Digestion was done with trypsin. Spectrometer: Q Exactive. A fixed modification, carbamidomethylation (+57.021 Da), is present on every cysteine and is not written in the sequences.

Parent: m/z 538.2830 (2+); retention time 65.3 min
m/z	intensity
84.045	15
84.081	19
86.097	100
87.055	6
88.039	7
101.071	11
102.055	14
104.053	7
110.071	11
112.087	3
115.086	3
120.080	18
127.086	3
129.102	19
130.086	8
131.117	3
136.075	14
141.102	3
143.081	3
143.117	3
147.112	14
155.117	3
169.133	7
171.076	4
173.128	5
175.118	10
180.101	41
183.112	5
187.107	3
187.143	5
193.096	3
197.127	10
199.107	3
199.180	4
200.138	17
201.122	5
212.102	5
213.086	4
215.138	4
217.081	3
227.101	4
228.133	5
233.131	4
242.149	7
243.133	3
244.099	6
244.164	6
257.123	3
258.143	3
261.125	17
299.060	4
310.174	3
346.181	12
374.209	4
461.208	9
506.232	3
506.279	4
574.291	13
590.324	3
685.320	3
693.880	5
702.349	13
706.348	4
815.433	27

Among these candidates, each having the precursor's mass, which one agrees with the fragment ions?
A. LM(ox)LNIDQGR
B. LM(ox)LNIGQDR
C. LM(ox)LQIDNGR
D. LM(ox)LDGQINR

Pick C, LM(ox)LQIDNGR.

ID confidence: 99%
Fragment ions: {"y1": 175.118, "y3": 346.181, "y4": 461.208, "y5": 574.291, "y6": 702.349, "y7": 815.433, "b2": 261.125, "b3": 374.209, "y6-NH3": 685.320, "b2-CH4SO": 197.127, "a2": 233.131, "precursor-CH4SO^2": 506.279, "imm. Q-NH3": 84.045, "imm. L/I": 86.097, "imm. N": 87.055, "imm. D": 88.039, "imm. Q": 101.071, "imm. M": 104.053, "imm. R-NH3": 112.087}